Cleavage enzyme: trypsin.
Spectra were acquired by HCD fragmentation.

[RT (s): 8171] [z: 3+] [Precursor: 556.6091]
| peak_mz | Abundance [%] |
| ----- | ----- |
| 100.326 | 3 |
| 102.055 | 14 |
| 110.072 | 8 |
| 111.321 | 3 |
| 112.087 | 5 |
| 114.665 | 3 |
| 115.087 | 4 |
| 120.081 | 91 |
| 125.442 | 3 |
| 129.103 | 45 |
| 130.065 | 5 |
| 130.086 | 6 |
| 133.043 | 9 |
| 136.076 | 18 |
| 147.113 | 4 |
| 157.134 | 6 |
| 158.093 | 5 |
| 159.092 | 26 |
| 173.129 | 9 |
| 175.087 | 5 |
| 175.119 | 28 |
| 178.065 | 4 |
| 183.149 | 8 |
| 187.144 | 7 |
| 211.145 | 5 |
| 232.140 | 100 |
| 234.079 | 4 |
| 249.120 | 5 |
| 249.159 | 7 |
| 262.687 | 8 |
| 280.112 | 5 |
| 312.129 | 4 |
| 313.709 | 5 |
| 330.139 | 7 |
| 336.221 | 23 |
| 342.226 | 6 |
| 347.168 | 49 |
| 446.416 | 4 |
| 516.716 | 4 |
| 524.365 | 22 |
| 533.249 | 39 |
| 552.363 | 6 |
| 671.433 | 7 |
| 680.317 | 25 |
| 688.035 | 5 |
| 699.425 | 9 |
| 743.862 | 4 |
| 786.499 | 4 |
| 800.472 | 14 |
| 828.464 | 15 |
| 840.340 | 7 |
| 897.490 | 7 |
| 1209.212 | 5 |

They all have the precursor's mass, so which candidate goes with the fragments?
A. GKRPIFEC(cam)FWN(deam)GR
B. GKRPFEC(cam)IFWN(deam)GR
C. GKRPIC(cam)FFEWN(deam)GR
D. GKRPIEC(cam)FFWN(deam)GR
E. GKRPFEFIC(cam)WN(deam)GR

Answer: A, GKRPIFEC(cam)FWN(deam)GR.

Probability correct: 99%
Peaks accounted for: 102.06: immonium E | 112.09: immonium R-17 | 120.08: immonium F | 133.04: immonium C(cam) | 158.09: y1-17 | 159.09: immonium W | 175.12: y1 | 183.15: int. PI-28 | 211.15: int. PI | 232.14: y2 | 330.14: y3-17 | 342.23: b3 | 347.17: y3 | 524.37: a5 | 533.25: y4 | 552.36: b5 | 671.43: a6 | 680.32: y5 | 699.43: b6 | 828.46: b7 | 840.34: y6